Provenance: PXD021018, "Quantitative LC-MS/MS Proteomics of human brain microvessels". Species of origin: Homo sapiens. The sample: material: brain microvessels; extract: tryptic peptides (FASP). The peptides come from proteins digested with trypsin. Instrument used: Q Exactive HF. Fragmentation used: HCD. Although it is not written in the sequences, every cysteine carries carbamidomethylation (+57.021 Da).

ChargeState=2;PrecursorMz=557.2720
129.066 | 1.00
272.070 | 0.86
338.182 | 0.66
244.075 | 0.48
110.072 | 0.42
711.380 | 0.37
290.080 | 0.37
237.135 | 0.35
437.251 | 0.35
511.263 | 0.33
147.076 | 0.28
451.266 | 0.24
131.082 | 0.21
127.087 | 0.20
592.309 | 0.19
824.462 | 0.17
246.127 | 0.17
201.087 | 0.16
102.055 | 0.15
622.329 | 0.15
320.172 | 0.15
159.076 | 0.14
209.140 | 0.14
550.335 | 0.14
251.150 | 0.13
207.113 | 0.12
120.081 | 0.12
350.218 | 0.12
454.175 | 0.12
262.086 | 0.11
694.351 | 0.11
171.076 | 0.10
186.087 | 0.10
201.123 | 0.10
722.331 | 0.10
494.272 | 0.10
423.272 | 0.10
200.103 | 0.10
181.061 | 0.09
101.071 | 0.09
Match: ECISIHVGQA
How sure: probable, 85%
Competing matches: another sequence or form [unlikely, 15%]
PTMs: only the fixed ones
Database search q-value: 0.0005
Neutral mass: 1112.529 Da
Cleavage: one end was not made by the enzyme
Stretches of unproven order: E1-C2, S4-I5, H6-A10
Peak assignments: 101.071 = Q immonium, 102.055 = a1, 110.072 = H immonium, 200.103 = y2-H2O, 201.087 = y2-NH3, 262.086 = a2, 272.070 = b2-H2O, 290.080 = b2, 320.172 = internal SIH-H2O, 338.182 = internal SIH, 350.218 = internal IHV, 437.251 = internal SIHV, 451.266 = internal ISIH, 511.263 = y5, 694.351 = y7-NH3, 711.380 = y7, 722.331 = b6-H2O, 824.462 = y8